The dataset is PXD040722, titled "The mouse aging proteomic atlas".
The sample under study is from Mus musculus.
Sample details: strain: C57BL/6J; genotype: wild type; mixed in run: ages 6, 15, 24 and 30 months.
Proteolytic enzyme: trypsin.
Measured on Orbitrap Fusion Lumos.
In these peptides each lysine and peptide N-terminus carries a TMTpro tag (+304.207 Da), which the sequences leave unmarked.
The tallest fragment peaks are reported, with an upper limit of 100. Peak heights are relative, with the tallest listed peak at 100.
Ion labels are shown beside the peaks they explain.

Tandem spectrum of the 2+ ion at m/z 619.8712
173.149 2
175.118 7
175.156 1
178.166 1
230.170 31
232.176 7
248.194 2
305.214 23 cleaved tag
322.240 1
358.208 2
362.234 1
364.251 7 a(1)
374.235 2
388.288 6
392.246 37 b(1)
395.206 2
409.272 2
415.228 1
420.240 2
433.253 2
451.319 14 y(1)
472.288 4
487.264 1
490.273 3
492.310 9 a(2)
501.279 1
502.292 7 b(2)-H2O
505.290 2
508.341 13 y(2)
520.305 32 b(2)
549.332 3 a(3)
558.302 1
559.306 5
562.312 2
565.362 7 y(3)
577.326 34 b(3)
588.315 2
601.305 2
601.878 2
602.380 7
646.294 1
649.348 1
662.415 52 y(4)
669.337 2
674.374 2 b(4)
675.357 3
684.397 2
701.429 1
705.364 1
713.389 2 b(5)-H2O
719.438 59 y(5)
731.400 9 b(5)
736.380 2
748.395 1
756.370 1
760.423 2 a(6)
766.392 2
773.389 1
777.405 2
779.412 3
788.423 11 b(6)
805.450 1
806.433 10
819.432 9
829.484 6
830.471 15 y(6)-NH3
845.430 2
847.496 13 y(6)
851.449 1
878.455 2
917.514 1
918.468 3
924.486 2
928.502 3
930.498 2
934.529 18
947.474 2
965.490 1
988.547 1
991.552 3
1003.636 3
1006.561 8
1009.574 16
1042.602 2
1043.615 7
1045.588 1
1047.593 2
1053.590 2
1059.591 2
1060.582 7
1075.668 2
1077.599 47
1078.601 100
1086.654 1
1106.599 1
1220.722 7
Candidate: SQGPGGK 99%
Elemental formula: C41[13C]14H93N11[15N]4O16; Mass error: +0.2 ppm; Intensity explained: 46%; Cleavages seen: 6 of 6